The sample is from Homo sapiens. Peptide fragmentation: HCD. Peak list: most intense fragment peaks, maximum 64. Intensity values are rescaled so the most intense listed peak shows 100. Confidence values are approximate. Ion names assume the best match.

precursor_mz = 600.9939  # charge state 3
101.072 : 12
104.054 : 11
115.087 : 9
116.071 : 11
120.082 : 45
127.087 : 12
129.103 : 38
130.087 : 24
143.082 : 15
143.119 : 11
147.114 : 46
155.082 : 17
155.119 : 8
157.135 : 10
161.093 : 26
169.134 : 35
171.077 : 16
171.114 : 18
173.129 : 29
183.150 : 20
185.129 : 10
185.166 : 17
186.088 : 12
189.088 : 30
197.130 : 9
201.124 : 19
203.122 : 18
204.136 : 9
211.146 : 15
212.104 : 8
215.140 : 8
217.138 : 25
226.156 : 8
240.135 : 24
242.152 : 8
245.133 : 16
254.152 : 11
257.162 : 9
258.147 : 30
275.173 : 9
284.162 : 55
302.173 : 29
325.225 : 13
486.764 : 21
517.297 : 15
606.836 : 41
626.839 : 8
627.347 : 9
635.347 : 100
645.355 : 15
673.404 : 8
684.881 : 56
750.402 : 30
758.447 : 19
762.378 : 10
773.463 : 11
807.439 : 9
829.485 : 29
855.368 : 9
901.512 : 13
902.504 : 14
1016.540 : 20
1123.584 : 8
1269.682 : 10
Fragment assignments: 147.114 -> y1 | 275.173 -> y2 | 517.297 -> y4 | 673.404 -> y5 | 901.512 -> y7 | 1016.540 -> y8 | 606.836 -> y10^2 | 1269.682 -> y11 | 635.347 -> y11^2 | 684.881 -> y12^2 | 750.402 -> y13^2 | 189.088 -> b2 | 302.173 -> b3 | 129.103 -> y1-H2O | 130.087 -> y1-NH3 | 257.162 -> y2-H2O | 258.147 -> y2-NH3 | 626.839 -> y11-NH3^2 | 171.077 -> b2-H2O | 284.162 -> b3-H2O | 161.093 -> a2 | 127.087 -> GP-CO internal | 155.082 -> GP internal | 169.134 -> PV-CO internal | 173.129 -> SL-CO internal | 197.130 -> PV internal | 201.124 -> SL internal | 217.138 -> LM-CO internal | 242.152 -> LQ internal | 245.133 -> LM internal | 254.152 -> VGP internal | 101.072 -> immonium Q | 104.054 -> immonium M | 627.347 -> y11-NH3^2 iso1
Assignment: TSLMVGPVDEVRELQK (prob. 0.99)
Modifications: none; Calculated mass: 1799.9451 Da; Precursor error: +8.2 ppm; Protein match: Cathepsin D (CTSD, P07339); Protein positions: 298-313; Species: Homo sapiens